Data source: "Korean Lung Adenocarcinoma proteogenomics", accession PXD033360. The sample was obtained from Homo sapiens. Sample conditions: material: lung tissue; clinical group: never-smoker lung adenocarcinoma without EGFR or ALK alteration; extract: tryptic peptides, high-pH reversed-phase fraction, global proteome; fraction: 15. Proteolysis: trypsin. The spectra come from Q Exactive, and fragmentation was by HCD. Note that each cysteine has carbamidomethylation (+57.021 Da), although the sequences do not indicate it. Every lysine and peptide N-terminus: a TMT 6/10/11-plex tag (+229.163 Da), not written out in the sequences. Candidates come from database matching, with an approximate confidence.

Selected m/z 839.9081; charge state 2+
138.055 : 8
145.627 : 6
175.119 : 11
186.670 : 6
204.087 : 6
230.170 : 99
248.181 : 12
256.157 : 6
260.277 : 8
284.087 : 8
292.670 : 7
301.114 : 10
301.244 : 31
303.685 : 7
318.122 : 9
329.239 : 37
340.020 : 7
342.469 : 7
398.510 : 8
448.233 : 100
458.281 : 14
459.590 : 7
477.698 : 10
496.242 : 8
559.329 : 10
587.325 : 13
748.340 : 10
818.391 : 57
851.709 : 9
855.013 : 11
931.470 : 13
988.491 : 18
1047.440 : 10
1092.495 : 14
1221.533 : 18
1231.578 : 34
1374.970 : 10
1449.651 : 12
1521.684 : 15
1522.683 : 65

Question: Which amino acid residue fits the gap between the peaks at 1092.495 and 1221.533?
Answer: They sit 129.038 apart, and that matches glutamate (E) (residue mass 129.043).

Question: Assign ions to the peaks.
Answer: 175.119 [y1 +R], 448.233 [y3 +LC], 748.340 [y6 +GQD], 1092.495 [y9 +CAL], 1221.533 [y10 +E], 329.239 [b1 +V], 458.281 [b2 +E], 587.325 [b3 +E], 818.391 [b5 +CA], 931.470 [b6 +L], 988.491 [b7 +G], 1231.578 [b9 +QD], 318.122 [y2-NH3], 301.244 [a1], 559.329 [a3], 301.114 [GQD internal], 230.170 [intact tag]

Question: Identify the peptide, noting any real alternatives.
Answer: VEECALGQDLCR, 99%

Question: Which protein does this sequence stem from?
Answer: Urokinase plasminogen activator surface receptor (PLAUR, Q03405), residues 36 to 47.

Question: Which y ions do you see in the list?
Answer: y1, y3, y6, y9 and y10.

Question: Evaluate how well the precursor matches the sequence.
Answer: m/z calculated: 839.9081. Resulting error: -0.1 ppm.

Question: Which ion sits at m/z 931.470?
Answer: Identity of m/z 931.470: b6 - the first 6 residues (VEECAL), charge 1+.